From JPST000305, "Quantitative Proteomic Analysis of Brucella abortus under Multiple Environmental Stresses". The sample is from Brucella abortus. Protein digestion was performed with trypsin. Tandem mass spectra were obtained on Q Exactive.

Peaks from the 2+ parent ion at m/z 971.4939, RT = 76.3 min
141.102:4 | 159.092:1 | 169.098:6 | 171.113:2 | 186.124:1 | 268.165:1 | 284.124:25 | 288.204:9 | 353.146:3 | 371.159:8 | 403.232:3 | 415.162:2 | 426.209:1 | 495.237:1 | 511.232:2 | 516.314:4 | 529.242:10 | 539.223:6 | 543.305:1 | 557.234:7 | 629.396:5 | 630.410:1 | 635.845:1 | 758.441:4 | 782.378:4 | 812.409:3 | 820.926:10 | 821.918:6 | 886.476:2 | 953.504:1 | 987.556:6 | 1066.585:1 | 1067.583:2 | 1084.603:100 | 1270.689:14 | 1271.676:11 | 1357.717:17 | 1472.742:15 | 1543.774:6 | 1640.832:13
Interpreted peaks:
ion	m/z
y2	288.204
y3	403.232
y4	516.314
y5	629.396
y6	758.441
y8	987.556
y9	1084.603
y10	1270.689
y10++	635.845
y11	1357.717
y12	1472.742
y13	1543.774
y14	1640.832
y14++	820.926
b2	171.113
y9-H2O	1066.585
y9-NH3	1067.583
y14-NH3++	812.409
int. PA-CO	141.102
int. PA	169.098
int. PAD	284.124
int. PADS	371.159
int. MPAD	415.162
int. PADSW	557.234
imm(W)	159.092
Putative peptide: LGMPADSWPTQELLDRL [near certain]
Modifications: none
Theoretical neutral mass: 1940.9666 Da
Precursor error: +3.4 ppm
Share of listed intensity explained: 84%
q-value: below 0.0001
Source protein: Hypothetical transglycolase (BruAb1_1443, Q57C61)
Organism: Brucella abortus
Measured neutral mass: 1940.973 Da
Order not shown by the fragments: L1-G2, T10-Q11, R16-L17